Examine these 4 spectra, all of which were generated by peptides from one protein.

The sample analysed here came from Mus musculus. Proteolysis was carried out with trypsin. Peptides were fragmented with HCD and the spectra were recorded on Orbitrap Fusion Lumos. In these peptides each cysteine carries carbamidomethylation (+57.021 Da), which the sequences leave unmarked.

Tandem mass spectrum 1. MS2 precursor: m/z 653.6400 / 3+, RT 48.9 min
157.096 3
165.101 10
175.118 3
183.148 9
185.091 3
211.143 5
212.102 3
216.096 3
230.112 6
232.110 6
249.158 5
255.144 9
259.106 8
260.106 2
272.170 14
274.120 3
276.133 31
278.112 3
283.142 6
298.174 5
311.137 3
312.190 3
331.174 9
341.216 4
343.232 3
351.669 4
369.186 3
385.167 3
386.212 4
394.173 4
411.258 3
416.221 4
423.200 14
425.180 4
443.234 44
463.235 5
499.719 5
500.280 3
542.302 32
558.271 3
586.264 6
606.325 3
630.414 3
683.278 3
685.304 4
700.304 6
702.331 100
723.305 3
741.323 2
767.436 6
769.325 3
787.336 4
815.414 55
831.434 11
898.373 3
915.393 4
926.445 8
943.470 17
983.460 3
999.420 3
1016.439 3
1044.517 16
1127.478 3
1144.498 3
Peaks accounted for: 702.33 = y(6)+, 815.41 = y(7)+, 443.23 = y(4)+, 542.30 = y(5)+, 276.13 = b(2)+, 943.47 = y(8)+, 1044.52 = y(9)+, 272.17 = y(2)+, 423.20 = b(3)+, 255.14 = y(2)-NH3+, 259.11 = b(2)-NH3+, 926.45 = y(8)-NH3+, 230.11 = internal QT, 700.30 = b(5)+, 586.26 = b(4)+, 283.14 = internal FY-CO, 232.11 = internal CV-CO, 425.18 = internal FYN, 386.21 = y(3)+, 915.39 = b(7)+, 787.34 = b(6)+, 351.67 = y(6)++, 685.30 = y(6)-NH3+, 212.10 = internal NP, 898.37 = b(7)-NH3+, 175.12 = y(1)+, 999.42 = b(8)-NH3+, 278.11 = internal YN, 683.28 = b(5)-NH3+, 216.10 = internal SQ, 157.10 = internal VG, 311.14 = internal FY, 1016.44 = b(8)+, 1127.48 = b(9)-NH3+, 274.12 = internal IC, 1144.50 = b(9)+, 558.27 = a(4)+, 769.33 = b(6)-H2O+, 369.19 = y(3)-NH3+, 260.11 = internal CV
Interpretation: FQFYNSQTQICVGNPR
Chance of being right: 99%
Runners-up: none in contention

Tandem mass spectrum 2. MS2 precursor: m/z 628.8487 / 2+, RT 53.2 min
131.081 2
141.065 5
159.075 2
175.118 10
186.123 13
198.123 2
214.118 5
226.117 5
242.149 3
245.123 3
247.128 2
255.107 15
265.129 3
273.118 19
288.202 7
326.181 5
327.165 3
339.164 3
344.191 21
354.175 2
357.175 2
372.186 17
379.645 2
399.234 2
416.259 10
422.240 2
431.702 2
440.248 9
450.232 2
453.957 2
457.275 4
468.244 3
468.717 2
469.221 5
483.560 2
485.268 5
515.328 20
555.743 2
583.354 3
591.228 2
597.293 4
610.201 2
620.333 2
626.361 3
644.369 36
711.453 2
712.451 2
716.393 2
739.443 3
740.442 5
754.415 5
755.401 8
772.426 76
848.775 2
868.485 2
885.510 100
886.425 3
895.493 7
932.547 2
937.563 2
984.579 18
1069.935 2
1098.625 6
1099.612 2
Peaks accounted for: 885.51 = y(7)+, 772.43 = y(6)+, 644.37 = y(5)+, 344.19 = a(4)+, 515.33 = y(4)+, 273.12 = b(3)+, 984.58 = y(8)+, 372.19 = b(4)+, 255.11 = b(3)-H2O+, 186.12 = internal NV-CO, 175.12 = y(1)+, 416.26 = y(3)+, 755.40 = y(6)-NH3+, 288.20 = y(2)+, 1098.63 = y(9)+, 754.42 = y(6)-H2O+, 214.12 = internal NV, 485.27 = b(5)+, 141.07 = b(2)-H2O+, 457.28 = a(5)+, 245.12 = a(3)+, 468.24 = b(5)-NH3+, 339.16 = internal QEV-H2O, 242.15 = internal LQ, 626.36 = y(5)-H2O+, 131.08 = a(2)+, 868.49 = y(7)-NH3+, 159.08 = b(2)+, 399.23 = y(3)-NH3+, 357.18 = internal QEV, 354.18 = b(4)-H2O+, 620.33 = parent-NH3++
Interpretation: GTNVLQEVQLR
Chance of being right: 99%
Runners-up: none in contention

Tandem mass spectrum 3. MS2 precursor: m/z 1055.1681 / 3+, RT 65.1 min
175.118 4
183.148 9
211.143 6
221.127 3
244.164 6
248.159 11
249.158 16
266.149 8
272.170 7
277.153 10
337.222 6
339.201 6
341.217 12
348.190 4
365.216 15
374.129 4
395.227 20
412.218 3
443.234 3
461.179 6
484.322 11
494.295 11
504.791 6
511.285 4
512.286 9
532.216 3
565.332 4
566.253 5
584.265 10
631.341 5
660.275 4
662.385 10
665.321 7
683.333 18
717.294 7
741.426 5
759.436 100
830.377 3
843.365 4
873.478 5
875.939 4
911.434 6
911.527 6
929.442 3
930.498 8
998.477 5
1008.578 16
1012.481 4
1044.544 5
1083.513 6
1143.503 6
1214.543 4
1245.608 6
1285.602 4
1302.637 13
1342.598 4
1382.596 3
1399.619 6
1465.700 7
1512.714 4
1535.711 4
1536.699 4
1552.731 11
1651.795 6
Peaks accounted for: 759.44 = y(7)+, 395.23 = y(3)+, 683.33 = b(8)+, 365.22 = internal PPAV, 1302.64 = y(13)+, 1552.73 = y(15)+, 494.30 = y(4)+, 248.16 = y(2)+, 662.39 = y(6)+, 584.27 = b(7)+, 183.15 = internal PL-CO, 512.29 = internal PPAVF, 266.15 = internal PPA, 930.50 = y(9)+, 665.32 = b(8)-H2O+, 1465.70 = y(14)+, 1245.61 = y(12)+, 1399.62 = b(15)+, 1143.50 = b(12)+, 211.14 = internal PL, 1651.80 = y(16)+, 461.18 = internal VCSN, 1044.54 = y(10)+, 741.43 = y(7)-H2O+, 873.48 = y(8)+, 566.25 = b(7)-H2O+, 1214.54 = b(13)+, 1285.60 = y(13)-NH3+, 843.37 = b(9)+, 1512.71 = b(16)+, 348.19 = internal VFT, 565.33 = y(5)+, 1535.71 = y(15)-NH3+, 374.13 = b(5)+, 1342.60 = b(14)+, 1382.60 = b(15)-NH3+
Interpretation: GDSGGPLVCSNVAQGIVSYGSNNGNPPAVFTK
Chance of being right: 99%
Runners-up: none in contention

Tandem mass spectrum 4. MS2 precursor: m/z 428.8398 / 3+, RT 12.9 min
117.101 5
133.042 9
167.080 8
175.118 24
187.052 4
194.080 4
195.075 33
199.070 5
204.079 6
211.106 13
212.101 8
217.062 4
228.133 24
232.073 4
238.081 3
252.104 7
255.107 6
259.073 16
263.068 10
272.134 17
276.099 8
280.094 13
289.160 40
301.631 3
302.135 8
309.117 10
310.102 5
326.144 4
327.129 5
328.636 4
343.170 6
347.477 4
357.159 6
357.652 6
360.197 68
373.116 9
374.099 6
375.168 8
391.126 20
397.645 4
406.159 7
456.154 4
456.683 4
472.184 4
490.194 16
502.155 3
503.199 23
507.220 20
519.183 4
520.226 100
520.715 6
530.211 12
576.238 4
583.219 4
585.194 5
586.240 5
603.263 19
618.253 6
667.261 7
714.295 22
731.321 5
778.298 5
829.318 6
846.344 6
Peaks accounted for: 520.23 = y(4)+, 360.20 = y(3)+, 289.16 = y(2)+, 228.13 = b(2)+, 175.12 = y(1)+, 503.20 = y(4)-NH3+, 391.13 = internal QM[Oxidation]D, 603.26 = y(5)-CH4SO+, 272.13 = y(2)-NH3+, 490.19 = b(4)+, 211.11 = b(2)-NH3+, 263.07 = internal M[Oxidation]D, 133.04 = imm C(cam), 375.17 = b(3)+, 276.10 = internal QM[Oxidation], 252.10 = y(4)-NH3++, 667.26 = y(5)+, 343.17 = y(3)-NH3+, 618.25 = b(5)+, 846.34 = y(7)-CH4SO+, 204.08 = internal CA-CO, 357.16 = b(3)-H2O+, 778.30 = y(6)-NH3+, 731.32 = y(6)-CH4SO+, 472.18 = b(4)-H2O+, 519.18 = internal QM[Oxidation]DQ, 232.07 = internal CA
Interpretation: VQM[Oxidation]DQM[Oxidation]CANR
Chance of being right: 99%
Runners-up: none in contention

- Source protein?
  Cathepsin G (Ctsg, P28293).

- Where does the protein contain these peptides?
  GTNVLQEVQLR (155-165), VQMDQMCANR (166-175), FQFYNSQTQICVGNPR (176-191), GDSGGPLVCSNVAQGIVSYGSNNGNPPAVFTK (199-230).

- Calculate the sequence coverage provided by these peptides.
  The sequence coverage is 69 of 261 residues, equal to 26%.